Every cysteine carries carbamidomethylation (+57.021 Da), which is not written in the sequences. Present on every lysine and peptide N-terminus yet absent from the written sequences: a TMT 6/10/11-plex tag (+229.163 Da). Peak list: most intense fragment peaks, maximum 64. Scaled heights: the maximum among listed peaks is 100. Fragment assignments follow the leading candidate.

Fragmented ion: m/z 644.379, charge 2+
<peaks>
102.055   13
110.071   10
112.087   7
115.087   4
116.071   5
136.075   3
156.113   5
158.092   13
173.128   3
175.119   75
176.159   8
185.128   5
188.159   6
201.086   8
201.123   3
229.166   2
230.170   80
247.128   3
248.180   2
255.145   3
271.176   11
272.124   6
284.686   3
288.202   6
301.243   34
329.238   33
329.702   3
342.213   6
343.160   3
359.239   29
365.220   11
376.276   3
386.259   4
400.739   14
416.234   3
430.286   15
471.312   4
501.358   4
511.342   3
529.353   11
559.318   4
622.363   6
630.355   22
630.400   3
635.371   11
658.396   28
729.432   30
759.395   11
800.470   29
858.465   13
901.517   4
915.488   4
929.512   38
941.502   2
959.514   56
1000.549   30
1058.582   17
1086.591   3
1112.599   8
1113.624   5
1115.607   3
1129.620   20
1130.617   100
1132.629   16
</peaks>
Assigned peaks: 175.12 y1 +R; 288.20 y2 +I; 359.24 y3 +A; 559.32 y5 +AE; 630.36 y6 +A; 759.40 y7 +E; 858.47 y8 +V; 959.51 y9 +T; 329.24 b1 +V; 430.29 b2 +T; 529.35 b3 +V; 658.40 b4 +E; 729.43 b5 +A; 800.47 b6 +A; 929.51 b7 +E; 1000.55 b8 +A; 1113.62 b9 +I; 158.09 y1-NH3; 271.18 y2-NH3; 342.21 y3-NH3; 941.50 y9-H2O; 511.34 b3-H2O; 301.24 a1; 501.36 a3; 630.40 a4; 901.52 a7; 635.37 prec-H2O^2+; 173.13 int(TV-CO); 185.13 int(AI); 201.09 int(EA); 201.12 int(TV); 272.12 int(EAA); 343.16 int(AAEA); 102.06 imm. E; 112.09 imm. R-NH3; 230.17 intact tag
Candidate: VTVEAAEAIR
Assignment confidence: secure
Mods: only the fixed ones | Formula: C53[13C]4H99N14[15N]O18 | Share of listed intensity explained: 70% | Source protein: Isocitrate dehydrogenase [NADP] (NEMVEDRAFT_v1g205753, A7S2F7) | Location: 39-48 | Measured neutral mass: 1286.743 Da

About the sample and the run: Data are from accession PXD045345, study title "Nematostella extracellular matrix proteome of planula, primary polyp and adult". Origin (species): Nematostella vectensis. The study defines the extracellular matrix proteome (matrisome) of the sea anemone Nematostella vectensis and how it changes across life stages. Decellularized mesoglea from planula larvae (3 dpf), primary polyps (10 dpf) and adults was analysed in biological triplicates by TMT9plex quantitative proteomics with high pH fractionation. Sample details: material: decellularized mesoglea (extracellular matrix). The proteins were cleaved with trypsin. Instrument | Q Exactive.